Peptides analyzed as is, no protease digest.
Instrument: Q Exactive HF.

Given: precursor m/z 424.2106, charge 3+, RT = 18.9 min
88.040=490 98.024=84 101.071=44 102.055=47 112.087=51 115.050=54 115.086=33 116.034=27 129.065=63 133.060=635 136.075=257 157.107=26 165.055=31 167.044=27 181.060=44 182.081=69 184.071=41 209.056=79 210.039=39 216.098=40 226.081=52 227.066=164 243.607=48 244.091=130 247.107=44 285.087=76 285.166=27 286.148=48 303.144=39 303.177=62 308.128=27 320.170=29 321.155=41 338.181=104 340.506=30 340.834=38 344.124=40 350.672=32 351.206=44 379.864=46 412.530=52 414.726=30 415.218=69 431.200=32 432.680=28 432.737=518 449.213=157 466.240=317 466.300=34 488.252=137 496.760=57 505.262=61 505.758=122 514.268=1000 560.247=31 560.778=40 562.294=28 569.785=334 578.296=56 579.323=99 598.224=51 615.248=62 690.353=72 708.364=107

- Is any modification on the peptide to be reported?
  None.

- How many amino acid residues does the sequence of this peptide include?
  9 residues long.

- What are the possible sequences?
  - DQYRELQRY - very high, 99%

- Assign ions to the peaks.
  182.081 (y1); 338.181 (y2); 466.240 (y3); 579.323 (y4); 708.364 (y5); 432.737 (y6²⁺); 514.268 (y7²⁺); 578.296 (y8²⁺); 244.091 (b2); 320.170 (y2-H2O); 321.155 (y2-NH3); 449.213 (y3-NH3); 562.294 (y4-NH3); 690.353 (y5-H2O); 505.262 (y7-H2O²⁺); 505.758 (y7-NH3²⁺); 569.785 (y8-NH3²⁺); 226.081 (b2-H2O); 227.066 (b2-NH3); 88.040 (a1); 216.098 (a2); 285.166 (internal QR); 286.148 (internal RE); 101.071 (immonium Q); 102.055 (immonium E); 112.087 (immonium R-NH3); 136.075 (immonium Y)

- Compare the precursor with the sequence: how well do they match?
  Since the calculated m/z is 424.2107, the error works out to -0.2 ppm.

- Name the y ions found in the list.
  y1, y2, y3, y4, y5, y6, y7 and y8.

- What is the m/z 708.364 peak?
  The signal at m/z 708.364 corresponds to y5, namely the last 5 residues (ELQRY), charge 1+.

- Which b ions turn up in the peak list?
  b2.